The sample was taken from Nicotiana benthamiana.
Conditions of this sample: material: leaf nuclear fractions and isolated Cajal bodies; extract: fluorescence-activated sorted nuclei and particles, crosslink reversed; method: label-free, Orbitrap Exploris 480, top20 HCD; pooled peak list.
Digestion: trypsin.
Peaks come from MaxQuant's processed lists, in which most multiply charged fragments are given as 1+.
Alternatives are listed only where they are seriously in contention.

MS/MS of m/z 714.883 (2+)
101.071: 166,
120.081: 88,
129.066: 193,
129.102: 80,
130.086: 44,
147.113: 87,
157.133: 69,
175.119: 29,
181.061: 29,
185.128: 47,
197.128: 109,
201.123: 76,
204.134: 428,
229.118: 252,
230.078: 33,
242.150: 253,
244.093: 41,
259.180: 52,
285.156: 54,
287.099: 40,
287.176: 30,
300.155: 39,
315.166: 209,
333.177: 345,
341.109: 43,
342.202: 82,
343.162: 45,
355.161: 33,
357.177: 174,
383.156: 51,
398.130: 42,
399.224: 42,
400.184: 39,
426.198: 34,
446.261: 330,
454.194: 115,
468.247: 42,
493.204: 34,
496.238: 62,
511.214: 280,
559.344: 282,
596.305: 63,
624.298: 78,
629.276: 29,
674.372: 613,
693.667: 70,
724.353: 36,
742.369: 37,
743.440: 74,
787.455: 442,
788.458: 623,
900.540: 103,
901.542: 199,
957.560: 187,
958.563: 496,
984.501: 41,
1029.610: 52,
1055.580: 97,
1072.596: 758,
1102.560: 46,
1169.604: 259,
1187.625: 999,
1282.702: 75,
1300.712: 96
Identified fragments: 101.071 is a2 | 129.066 is b2 | 129.102 is y1-H2O | 130.086 is y1-NH3 | 147.113 is y1 | 157.133 is internal-AL-CO | 185.128 is internal-AL | 201.123 is internal-LD-CO | 204.134 is y2 | 229.118 is internal-LD | 242.150 is b3 | 300.155 is internal-ALD | 315.166 is y3-H2O | 333.177 is y3 | 342.202 is internal-LLD | 357.177 is b4 | 399.224 is internal-N(deam)GLL | 446.261 is y4 | 454.194 is b5-H2O | 511.214 is b6-H2O | 559.344 is y5 | 624.298 is b7-H2O | 674.372 is y6 | 787.455 is y7 | 900.540 is y8 | 957.560 is y9 | 1072.596 is y10 | 1169.604 is y11-H2O | 1187.625 is y11
Hits:
  GALDN(deam)GLLDLLEGK - 99%
PTMs: deamidation on N5; Theoretical neutral mass: 1427.7508 Da; Bond coverage: 12 of 13; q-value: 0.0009